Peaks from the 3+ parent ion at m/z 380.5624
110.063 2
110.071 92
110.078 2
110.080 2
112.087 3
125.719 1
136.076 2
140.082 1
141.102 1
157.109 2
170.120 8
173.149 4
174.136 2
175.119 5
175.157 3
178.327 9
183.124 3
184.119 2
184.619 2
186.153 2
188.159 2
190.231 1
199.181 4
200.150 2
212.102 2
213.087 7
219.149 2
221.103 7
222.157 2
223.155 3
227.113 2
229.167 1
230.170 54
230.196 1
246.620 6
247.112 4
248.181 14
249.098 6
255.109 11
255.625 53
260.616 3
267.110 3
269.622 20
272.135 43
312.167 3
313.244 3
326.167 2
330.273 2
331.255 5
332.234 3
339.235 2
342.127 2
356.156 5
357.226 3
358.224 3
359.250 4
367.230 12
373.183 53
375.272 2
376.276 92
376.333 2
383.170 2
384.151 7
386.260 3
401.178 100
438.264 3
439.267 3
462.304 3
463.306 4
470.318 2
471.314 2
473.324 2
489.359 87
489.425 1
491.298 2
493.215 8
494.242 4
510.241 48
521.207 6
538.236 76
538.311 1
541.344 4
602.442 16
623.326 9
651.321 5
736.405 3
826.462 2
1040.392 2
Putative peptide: RDEHLLK[TMT6plex]
Match probability: 0.98
Elemental formula: C47[13C]4H87N14[15N]O14 | Theoretical neutral mass: 1138.6661 Da | Precursor error: -0.7 ppm | Intensity explained: 74% | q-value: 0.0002 | Precursor neutral mass: 1138.665 Da | Residues the ladder does not order: R1-D2
Peak labels:
376.276,y1
489.359,y2
602.442,y3
272.135,b2
401.178,b3
538.236,b4
269.622,b4^2
651.321,b5
326.167,b5^2
359.250,y1-NH3
255.109,b2-NH3
383.170,b3-H2O
384.151,b3-NH3
521.207,b4-NH3
260.616,b4-H2O^2
373.183,a3
510.241,a4
623.326,a5
249.098,int(EH-H2O)
267.110,int(EH)
110.071,Imm-H
112.087,Imm-R-NH3
230.170,tag ion

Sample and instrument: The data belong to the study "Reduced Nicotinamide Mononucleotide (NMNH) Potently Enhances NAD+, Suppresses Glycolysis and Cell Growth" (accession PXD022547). This one is from Homo sapiens. The sample: material: cultured cells. The proteins had been digested by trypsin. Acquisition details: instrument Orbitrap Fusion Lumos, fragmentation HCD.